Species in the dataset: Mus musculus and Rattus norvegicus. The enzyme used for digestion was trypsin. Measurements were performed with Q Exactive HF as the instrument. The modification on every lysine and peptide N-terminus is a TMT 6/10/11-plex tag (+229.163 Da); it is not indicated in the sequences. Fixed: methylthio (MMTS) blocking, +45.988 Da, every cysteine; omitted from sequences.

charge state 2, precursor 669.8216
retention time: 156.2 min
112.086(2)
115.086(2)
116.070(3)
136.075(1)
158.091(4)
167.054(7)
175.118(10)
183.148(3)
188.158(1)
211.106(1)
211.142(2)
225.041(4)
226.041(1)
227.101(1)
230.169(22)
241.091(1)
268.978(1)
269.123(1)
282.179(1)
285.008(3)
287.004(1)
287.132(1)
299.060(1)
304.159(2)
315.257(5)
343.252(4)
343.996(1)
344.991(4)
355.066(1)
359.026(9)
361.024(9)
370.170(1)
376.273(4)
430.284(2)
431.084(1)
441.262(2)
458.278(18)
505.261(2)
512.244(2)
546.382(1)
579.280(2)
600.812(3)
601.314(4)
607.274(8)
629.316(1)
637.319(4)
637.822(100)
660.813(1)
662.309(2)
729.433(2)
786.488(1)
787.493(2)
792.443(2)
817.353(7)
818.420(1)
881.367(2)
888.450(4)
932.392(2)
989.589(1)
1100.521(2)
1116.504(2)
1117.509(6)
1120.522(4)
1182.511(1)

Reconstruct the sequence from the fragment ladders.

Given a precursor m/z of 669.8216 and a charge of 2+, the neutral mass equals 1337.629 Da.

y ions, from the C-terminus, starting at water plus a proton (19.018):
y1 175.118: +156.100 = R
y2 304.159: +129.041 = E
y? 881.367: +577.208 = a gap of unknown composition
Beyond the last y ion, up to the whole peptide (MH+): 457.27 = perhaps D + L/I, or E + V, or M + P, after taking off the terminal +229.16 (order unknown)

The b ions, taken from the N-terminus, build up from a proton (1.007):
b1 343.252: +342.245 = L/I with the terminal +229.16
b2 458.278: +115.026 = D
b3 607.274: +148.996 = C(+45.99)
b? 888.450: +281.176 = a gap of unknown composition
From the last b ion to the whole peptide (MH+, less water): 432.18 = a gap of unknown composition

From b 888.450, y 304.159 and the neutral mass: 147.03 = M(+15.99)

Reading, N- to C-terminus: LDC(281.176 Da)M(ox)ER (unresolved stretches are given as masses). Leu and Ile weigh the same, so both are written L.

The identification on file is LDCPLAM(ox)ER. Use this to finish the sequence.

The gap of 281.176 is PLA, calculated 281.174.
Total: 1337.634 Da calculated, 1337.629 Da from the precursor.

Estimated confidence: 0.99
Peaks accounted for: {"y1": 175.12, "y2": 304.16, "y7": 881.37, "b1": 343.25, "b2": 458.28, "b3": 607.27, "b6": 888.45, "y1-NH3": 158.09, "y2-NH3": 287.13, "y8-CH4SO": 932.39, "b8-CH4SO": 1100.52, "a1": 315.26, "a2": 430.28, "a3": 579.28, "prec-CH4SO++": 637.82, "prec-H2O++": 660.81, "immonium R-NH3": 112.09, "whole tag": 230.17}